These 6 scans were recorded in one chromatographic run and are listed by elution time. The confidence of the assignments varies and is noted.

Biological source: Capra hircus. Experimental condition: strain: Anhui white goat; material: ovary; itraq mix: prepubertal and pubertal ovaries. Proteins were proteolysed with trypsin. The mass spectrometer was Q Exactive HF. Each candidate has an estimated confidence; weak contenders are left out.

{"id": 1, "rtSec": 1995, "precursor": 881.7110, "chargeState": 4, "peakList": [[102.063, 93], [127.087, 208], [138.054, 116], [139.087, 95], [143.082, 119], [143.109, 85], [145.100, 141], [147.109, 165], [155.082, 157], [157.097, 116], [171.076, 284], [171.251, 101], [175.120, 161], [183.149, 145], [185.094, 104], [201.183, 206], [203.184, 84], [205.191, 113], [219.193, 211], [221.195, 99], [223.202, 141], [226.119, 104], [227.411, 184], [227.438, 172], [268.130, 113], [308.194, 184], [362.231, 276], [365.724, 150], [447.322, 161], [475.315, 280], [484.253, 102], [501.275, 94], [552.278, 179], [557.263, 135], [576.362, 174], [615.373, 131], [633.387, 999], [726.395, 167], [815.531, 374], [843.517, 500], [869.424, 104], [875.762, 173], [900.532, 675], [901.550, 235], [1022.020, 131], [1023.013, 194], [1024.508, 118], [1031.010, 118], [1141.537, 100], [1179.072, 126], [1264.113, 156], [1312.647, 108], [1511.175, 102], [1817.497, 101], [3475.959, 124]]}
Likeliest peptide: (+304.21)-GLTGPIGPP(+15.99)GP(+15.99)AGAP(+15.99)GDK(+304.21)GETGP(+15.99)SGPAGPTGAR (very low)
Peak annotations: 127.087 [int GP-CO], 143.082 [int P(+15.99)G-CO], 155.082 [int GP], 171.076 [int P(+15.99)G], 175.120 [y1], 226.119 [int GPA], 362.231 [b1], 447.322 [a2], 475.315 [b2], 484.253 [y5-NH3], 501.275 [y5], 576.362 [b3], 615.373 [b4-H2O], 633.387 [b4], 726.395 [y8], 843.517 [b6], 900.532 [b7], 1023.013 [y19++], 1141.537 [y13], 1179.072 [y23++], 1264.113 [y25++], 1312.647 [y26++]

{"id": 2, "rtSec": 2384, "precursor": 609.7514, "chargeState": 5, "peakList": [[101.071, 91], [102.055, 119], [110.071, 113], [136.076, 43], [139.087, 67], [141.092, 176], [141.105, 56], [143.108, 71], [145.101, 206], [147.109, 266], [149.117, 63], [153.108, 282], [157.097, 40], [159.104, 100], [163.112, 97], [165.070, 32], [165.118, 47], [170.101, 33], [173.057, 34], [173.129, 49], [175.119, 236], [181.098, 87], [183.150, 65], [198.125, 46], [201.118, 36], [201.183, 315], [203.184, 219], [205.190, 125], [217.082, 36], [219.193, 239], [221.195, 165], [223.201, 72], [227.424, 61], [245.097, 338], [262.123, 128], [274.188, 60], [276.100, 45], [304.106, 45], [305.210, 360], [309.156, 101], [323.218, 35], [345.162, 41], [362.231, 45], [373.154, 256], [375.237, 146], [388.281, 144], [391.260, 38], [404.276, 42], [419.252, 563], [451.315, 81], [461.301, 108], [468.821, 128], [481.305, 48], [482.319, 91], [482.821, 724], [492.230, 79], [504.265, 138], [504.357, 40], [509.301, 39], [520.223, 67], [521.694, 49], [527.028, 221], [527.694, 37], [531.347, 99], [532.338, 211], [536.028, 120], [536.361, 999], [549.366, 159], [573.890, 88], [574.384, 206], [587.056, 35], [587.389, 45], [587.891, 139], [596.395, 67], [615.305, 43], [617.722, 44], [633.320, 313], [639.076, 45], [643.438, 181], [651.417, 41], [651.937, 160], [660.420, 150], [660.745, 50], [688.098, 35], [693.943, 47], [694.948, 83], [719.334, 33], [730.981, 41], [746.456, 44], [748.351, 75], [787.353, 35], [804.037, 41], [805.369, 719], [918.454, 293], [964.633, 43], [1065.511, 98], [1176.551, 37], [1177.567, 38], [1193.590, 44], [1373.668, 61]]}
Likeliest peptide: (+304.21)-NLK(+304.21)PIK(+304.21)PM(+15.99)QFLGDEETVR at M+1 (medium) or (+304.21)-NLK(+304.21)PIK(+304.21)P(+15.99)MQFLGDEETVR at M+1 (very low)
The doubt is over which residue is modified.
Peak annotations, taking the likeliest candidate: 101.071 [imm Q], 102.055 [imm E], 173.057 [int GD], 175.119 [y1], 245.097 [int PM(+15.99)], 274.188 [y2], 276.100 [int M(+15.99)Q], 305.210 [cleaved tag], 373.154 [int PM(+15.99)Q], 375.237 [y3], 391.260 [a1], 419.252 [b1], 482.821 [b3++], 520.223 [int PM(+15.99)QF], 531.347 [b4++], 532.338 [b2], 536.361 [b6+++], 587.891 [b5++], 615.305 [y5-H2O], 617.722 [b8+++], 633.320 [y5], 660.420 [b9+++], 719.334 [y12++], 748.351 [y6], 787.353 [y7-H2O], 804.037 [b6++], 805.369 [y7], 918.454 [y8], 964.633 [b3], 1065.511 [y9], 1176.551 [y10-NH3], 1193.590 [y10], 1373.668 [y12-CH4SO]

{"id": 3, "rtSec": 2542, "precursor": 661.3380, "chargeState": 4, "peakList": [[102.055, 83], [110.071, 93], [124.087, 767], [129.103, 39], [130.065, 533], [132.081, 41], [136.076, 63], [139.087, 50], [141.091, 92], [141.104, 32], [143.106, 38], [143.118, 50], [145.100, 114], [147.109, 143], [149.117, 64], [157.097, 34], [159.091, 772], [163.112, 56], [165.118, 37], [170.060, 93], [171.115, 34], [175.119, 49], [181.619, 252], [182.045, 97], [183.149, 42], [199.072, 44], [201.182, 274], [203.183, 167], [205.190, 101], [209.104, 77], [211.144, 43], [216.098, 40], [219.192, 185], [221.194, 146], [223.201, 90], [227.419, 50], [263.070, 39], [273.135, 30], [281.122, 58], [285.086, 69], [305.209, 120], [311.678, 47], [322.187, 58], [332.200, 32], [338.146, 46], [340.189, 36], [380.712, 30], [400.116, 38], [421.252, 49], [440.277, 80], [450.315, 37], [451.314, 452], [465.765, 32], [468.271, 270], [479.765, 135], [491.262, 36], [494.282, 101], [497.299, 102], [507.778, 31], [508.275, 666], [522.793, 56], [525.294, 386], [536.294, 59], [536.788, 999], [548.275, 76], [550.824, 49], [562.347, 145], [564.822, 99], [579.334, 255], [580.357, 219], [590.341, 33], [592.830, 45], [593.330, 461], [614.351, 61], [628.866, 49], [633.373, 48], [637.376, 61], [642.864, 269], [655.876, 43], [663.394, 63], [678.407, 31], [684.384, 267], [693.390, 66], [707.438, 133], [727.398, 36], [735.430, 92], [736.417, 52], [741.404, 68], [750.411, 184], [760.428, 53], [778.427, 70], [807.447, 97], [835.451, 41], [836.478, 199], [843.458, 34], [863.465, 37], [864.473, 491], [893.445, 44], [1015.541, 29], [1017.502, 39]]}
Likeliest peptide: (+304.21)-YPIE(+57.02)HGIITNWDDM(+15.99)EK(+304.21) (very low)
Peak annotations: 102.055 [imm E], 110.071 [imm H], 136.076 [imm Y], 159.091 [imm W], 305.209 [cleaved tag], 421.252 [int HGII], 440.277 [a1], 451.314 [y1], 468.271 [b1], 562.347 [y2-H2O], 580.357 [y2], 642.864 [b8++], 663.394 [y3-CH4SO], 678.407 [b3], 684.384 [b9-H2O++], 693.390 [b9++], 727.398 [y3], 741.404 [b10-H2O++], 750.411 [b10++], 778.427 [y4-CH4SO], 836.478 [a4], 843.458 [b11++], 864.473 [b4], 893.445 [y5-CH4SO]

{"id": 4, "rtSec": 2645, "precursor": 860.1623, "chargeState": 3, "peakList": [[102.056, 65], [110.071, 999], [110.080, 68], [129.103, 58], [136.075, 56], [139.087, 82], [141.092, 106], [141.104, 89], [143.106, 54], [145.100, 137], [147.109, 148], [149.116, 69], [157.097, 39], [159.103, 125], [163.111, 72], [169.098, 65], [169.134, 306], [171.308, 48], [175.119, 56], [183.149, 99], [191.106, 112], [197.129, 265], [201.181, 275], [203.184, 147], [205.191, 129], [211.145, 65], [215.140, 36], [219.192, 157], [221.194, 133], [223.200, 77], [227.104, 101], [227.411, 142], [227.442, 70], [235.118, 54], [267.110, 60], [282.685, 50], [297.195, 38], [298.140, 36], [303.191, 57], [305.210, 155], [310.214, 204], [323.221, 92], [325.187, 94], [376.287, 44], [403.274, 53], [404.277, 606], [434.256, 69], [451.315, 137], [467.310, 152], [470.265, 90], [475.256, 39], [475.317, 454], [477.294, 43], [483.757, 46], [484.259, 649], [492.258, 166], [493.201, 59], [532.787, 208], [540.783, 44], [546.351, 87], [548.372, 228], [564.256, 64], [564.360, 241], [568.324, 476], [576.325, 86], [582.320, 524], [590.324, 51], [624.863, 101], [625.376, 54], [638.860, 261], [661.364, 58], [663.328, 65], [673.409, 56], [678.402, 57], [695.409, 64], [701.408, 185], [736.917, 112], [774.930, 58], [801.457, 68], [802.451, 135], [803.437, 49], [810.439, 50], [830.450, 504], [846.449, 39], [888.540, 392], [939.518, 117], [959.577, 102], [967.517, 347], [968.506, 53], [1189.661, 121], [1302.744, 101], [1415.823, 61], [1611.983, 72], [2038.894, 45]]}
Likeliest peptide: (+304.21)-VAPEEHPVLLTEAPLNP(+15.99)K(+304.21) (fairly high)
Peak annotations: 102.056 [imm E], 110.071 [imm H], 169.098 [int AP], 169.134 [int PV-CO], 197.129 [int PV], 235.118 [int HP], 282.685 [y2++], 298.140 [int APE], 305.210 [cleaved tag], 325.187 [int PLN], 376.287 [a1], 404.277 [b1], 451.315 [y1], 475.256 [b6-H2O++], 475.317 [b2], 484.259 [b6++], 493.201 [int PEEH], 532.787 [b7++], 546.351 [y2-H2O], 564.360 [y2], 582.320 [b8++], 638.860 [b9++], 678.402 [y3], 695.409 [b10++], 701.408 [b4], 736.917 [b11-H2O++], 801.457 [b12-H2O++], 802.451 [a5], 810.439 [b12++], 830.450 [b5], 888.540 [y5], 939.518 [y14++], 959.577 [y6], 967.517 [b6], 1189.661 [y8], 1302.744 [y9], 1415.823 [y10], 1611.983 [y12]

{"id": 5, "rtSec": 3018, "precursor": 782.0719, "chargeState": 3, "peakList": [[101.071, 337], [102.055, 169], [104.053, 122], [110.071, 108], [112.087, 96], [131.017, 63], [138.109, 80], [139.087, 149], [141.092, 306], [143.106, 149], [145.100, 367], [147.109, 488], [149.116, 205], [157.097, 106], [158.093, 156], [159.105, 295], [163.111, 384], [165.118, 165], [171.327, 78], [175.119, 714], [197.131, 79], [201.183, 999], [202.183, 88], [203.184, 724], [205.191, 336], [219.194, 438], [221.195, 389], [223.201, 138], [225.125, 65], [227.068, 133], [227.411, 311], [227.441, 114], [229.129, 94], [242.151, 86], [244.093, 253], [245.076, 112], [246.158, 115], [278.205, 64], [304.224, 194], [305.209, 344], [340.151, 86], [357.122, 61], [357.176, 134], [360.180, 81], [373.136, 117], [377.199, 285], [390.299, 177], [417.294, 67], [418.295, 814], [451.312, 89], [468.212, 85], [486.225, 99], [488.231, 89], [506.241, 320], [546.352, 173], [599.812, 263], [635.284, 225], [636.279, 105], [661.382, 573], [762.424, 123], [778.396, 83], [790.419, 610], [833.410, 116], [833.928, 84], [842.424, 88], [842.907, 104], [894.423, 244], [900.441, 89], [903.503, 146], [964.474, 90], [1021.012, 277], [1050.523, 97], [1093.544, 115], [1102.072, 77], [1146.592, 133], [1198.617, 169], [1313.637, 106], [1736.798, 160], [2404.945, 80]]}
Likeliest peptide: (+304.21)-LQDEIQN(+0.98)MK(+304.21)EEMAR (high)
Peak annotations: 101.071 [imm Q], 102.055 [imm E], 104.053 [imm M], 112.087 [imm R-NH3], 158.093 [y1-NH3], 175.119 [y1], 229.129 [y2-NH3], 246.158 [y2], 357.176 [int IQN(+0.98)], 373.136 [int QDE], 377.199 [y3], 390.299 [a1], 418.295 [b1], 488.231 [y4-H2O], 506.241 [y4], 546.352 [b2], 599.812 [y7++], 635.284 [y5], 661.382 [b3], 762.424 [a4], 790.419 [b4], 833.410 [y11-H2O++], 842.424 [y11++], 903.503 [b5], 1146.592 [b7], 1198.617 [y7], 1313.637 [y8]

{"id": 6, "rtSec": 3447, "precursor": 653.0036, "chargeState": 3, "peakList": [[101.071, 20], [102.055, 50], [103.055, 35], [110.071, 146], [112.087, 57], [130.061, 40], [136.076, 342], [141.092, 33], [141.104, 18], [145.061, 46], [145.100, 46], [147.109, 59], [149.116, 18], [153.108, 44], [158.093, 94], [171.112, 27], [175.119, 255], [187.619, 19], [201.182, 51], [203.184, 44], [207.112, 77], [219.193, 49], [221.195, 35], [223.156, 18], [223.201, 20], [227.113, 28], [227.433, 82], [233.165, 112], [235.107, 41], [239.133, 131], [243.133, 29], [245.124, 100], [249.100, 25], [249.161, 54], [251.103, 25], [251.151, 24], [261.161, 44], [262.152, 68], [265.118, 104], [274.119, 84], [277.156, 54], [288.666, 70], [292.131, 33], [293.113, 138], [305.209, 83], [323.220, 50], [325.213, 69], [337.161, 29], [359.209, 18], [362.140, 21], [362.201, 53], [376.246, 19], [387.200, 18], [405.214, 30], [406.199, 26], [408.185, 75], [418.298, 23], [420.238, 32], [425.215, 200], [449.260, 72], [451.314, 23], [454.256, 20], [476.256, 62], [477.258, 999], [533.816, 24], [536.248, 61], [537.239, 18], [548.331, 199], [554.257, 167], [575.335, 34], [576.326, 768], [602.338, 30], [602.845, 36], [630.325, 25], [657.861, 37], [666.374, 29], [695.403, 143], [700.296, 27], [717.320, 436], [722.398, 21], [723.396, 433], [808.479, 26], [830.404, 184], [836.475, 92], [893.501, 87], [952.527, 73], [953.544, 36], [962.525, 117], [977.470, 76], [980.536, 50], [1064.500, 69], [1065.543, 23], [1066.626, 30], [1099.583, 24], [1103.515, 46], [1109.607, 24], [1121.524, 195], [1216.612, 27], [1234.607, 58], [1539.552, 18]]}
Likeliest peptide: (+304.21)-D(+57.02)VFLGSFLYEYSR (medium)
Peak annotations: 102.055 [imm E], 112.087 [imm R-NH3], 136.076 [imm Y], 145.061 [int GS], 158.093 [y1-NH3], 171.112 [int LG], 175.119 [y1], 207.112 [int SF-CO], 233.165 [int FL-CO], 235.107 [int SF], 245.124 [y2-NH3], 249.161 [int LY-CO], 251.103 [int YS], 261.161 [int FL], 262.152 [y2], 265.118 [int YE-CO], 274.119 [int GSF-H2O], 277.156 [int LY], 292.131 [int GSF], 293.113 [int YE], 405.214 [int FLGS], 406.199 [int LYE], 408.185 [y3-NH3], 425.215 [y3], 449.260 [a1], 477.258 [b1], 536.248 [y4-H2O], 548.331 [a2], 554.257 [y4], 576.326 [b2], 695.403 [a3], 700.296 [y5-NH3], 717.320 [y5], 723.396 [b3], 830.404 [y6], 836.475 [b4], 893.501 [b5], 962.525 [b6-H2O], 977.470 [y7], 980.536 [b6], 1064.500 [y8], 1103.515 [y9-H2O], 1121.524 [y9], 1216.612 [y10-H2O], 1234.607 [y10]